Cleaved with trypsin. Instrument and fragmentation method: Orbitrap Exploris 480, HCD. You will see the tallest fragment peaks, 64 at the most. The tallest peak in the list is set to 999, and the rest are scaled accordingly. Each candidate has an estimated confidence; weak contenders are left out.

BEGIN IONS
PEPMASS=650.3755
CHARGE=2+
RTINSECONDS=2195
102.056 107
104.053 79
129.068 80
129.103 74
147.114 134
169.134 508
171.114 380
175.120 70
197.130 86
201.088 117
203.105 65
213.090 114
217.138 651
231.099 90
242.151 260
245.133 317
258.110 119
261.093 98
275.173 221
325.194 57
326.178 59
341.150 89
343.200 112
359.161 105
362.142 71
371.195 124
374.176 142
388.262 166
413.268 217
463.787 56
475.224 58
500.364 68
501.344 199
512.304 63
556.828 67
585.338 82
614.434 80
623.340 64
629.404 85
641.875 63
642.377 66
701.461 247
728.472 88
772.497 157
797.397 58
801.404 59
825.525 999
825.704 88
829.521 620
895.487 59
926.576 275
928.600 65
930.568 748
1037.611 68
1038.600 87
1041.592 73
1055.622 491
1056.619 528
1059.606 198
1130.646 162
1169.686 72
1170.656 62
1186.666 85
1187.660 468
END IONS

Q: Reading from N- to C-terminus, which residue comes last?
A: R (arginine).

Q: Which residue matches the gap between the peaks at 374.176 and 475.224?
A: The gap amounts to 101.048; the matching residue is threonine (T) at residue mass 101.048.

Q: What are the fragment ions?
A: 825.525 -> y7 | 217.138 -> a2 | 1056.619 -> y9+i | 1055.622 -> y9 | 245.133 -> b2 | 926.576 -> y8 | 413.268 -> y7^2 | 374.176 -> b3 | 102.056 -> E immonium | 728.472 -> y6 | 1038.600 -> y9-17 | 1186.666 -> y10 | 629.404 -> y5 | 104.053 -> M immonium | 362.142 -> int. MET | 175.120 -> y1 | 1037.611 -> y9-18 | 500.364 -> y4 | 475.224 -> b4 | 463.787 -> y8^2

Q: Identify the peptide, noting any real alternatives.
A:
  LMETPVELLVR (prob. 0.99)
Looks chimeric with: IGAETGASILLGAK (2+, m/z 650.88): 147.114 -> y1 | 171.114 -> b2 | 242.151 -> b3 | 275.173 -> y3 | 371.195 -> b4 | 501.344 -> y5 | 701.461 -> y7 | 772.497 -> y8 | 829.521 -> y9 | 930.568 -> y10 | 1059.606 -> y11 | 1130.646 -> y12